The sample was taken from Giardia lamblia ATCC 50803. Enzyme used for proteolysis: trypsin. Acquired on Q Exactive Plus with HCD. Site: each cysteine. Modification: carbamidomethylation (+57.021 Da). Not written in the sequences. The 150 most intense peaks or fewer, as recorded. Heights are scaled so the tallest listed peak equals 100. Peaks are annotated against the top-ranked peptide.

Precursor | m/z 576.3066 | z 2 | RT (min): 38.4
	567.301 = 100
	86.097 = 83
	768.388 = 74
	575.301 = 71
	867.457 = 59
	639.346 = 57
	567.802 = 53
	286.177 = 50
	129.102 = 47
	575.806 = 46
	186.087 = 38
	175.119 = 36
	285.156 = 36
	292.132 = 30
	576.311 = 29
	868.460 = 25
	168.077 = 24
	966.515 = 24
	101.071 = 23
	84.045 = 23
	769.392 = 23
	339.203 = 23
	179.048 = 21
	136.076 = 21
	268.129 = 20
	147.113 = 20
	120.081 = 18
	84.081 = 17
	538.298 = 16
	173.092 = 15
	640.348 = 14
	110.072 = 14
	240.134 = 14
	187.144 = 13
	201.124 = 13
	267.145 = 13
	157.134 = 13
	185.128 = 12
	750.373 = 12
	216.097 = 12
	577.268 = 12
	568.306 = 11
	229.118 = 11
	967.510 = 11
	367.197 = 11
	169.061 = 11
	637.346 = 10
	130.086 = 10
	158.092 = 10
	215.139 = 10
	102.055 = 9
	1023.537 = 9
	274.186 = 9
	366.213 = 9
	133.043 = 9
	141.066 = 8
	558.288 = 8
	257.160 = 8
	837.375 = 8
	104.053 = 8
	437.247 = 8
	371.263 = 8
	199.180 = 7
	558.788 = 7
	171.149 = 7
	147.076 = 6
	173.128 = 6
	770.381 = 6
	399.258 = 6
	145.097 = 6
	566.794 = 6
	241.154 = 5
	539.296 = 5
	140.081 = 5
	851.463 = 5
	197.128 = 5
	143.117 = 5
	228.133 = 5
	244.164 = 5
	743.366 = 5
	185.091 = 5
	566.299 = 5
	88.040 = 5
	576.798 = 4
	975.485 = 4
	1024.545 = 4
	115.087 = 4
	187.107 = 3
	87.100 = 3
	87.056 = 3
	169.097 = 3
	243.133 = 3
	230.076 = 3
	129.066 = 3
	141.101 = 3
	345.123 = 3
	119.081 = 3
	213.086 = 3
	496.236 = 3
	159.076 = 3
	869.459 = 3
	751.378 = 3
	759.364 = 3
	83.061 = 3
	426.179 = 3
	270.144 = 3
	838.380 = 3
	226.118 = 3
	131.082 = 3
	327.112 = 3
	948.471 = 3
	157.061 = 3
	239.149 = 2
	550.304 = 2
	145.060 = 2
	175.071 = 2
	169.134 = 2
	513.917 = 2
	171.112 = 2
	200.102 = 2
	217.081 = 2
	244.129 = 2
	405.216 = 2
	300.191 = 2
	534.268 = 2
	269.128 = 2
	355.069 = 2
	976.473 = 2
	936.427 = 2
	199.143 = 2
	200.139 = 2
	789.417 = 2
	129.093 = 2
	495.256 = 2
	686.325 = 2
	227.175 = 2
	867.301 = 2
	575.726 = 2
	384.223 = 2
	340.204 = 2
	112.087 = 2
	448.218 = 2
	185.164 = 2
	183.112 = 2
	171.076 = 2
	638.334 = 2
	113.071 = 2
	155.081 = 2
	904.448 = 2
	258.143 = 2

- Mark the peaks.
  175.119,y_1+ +R
274.186,y_2+ +V
437.247,y_3+ +Y
538.298,y_4+ +T
639.346,y_5+ +T
768.388,y_6+ +E
867.457,y_7+ +V
1023.537,y_9+ +GV
186.087,b_2+ +QG
285.156,b_3+ +V
384.223,b_4+ +V
750.373,y_6-H2O+
168.077,b_2-H2O+
169.061,b_2-NH3+
267.145,b_3-H2O+
268.129,b_3-NH3+
366.213,b_4-H2O+
367.197,b_4-NH3+
495.256,b_5-H2O+
496.236,b_5-NH3+
101.071,a_1+
158.092,a_2+
257.160,a_3+
567.301,precursor-H2O++
171.149,internal VV-CO
199.143,internal VV
201.124,internal VE-CO
229.118,internal VE
84.045,E-H2O immonium
102.055,E immonium
112.087,R-NH3 immonium
136.076,Y immonium
567.802,precursor-H2O++ M+1
568.306,precursor-H2O++ M+2
640.348,y_5+ M+1
751.378,y_6-H2O+ M+1
769.392,y_6+ M+1
868.460,y_7+ M+1
869.459,y_7+ M+2
1024.545,y_9+ M+1

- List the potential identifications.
  * QGVVETTYVR: secure, 99%

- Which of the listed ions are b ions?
  b2, b3 and b4.

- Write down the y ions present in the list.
  y1, y2, y3, y4, y5, y6, y7 and y9.

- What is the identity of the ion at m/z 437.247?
  m/z 437.247 is due to y_3+, that is, the last 3 residues (YVR), charge 1+.

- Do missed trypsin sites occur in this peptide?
  No missed sites.